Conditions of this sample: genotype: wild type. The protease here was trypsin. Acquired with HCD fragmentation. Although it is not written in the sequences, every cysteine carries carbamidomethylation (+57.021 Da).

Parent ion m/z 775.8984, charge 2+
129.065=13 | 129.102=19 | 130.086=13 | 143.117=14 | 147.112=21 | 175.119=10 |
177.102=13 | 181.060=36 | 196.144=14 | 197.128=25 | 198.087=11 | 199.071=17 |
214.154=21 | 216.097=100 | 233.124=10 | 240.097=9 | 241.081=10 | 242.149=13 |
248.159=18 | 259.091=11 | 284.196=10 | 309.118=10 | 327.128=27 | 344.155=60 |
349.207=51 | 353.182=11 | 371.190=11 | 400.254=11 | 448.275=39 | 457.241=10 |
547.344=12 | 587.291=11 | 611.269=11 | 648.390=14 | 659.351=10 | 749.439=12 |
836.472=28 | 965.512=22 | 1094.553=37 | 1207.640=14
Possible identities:
1. SQQIEESTTVVTTK [secure, 99%]
Formula: C64H111N17O27
Monoisotopic mass: 1549.7835 Da
Precursor error: -0.8 ppm
Backbone bonds with an ion: 12 of 13
Termini: one end was not made by the enzyme
Stretches of unproven order: S1-Q2
Labelled peaks: 129.102: y1-H2O, 130.086: y1-NH3, 147.112: y1, 198.087: b2-H2O, 199.071: b2-NH3, 214.154: QI-CO internal, 216.097: b2, 241.081: EE-H2O internal, 242.149: QI internal, 248.159: y2, 259.091: EE internal, 327.128: b3-NH3, 344.155: b3, 349.207: y3, 353.182: QIE-H2O internal, 371.190: QIE internal, 448.275: y4, 457.241: b4, 547.344: y5, 648.390: y6, 659.351: y12-H2O++, 749.439: y7, 836.472: y8, 965.512: y9, 1094.553: y10, 1207.640: y11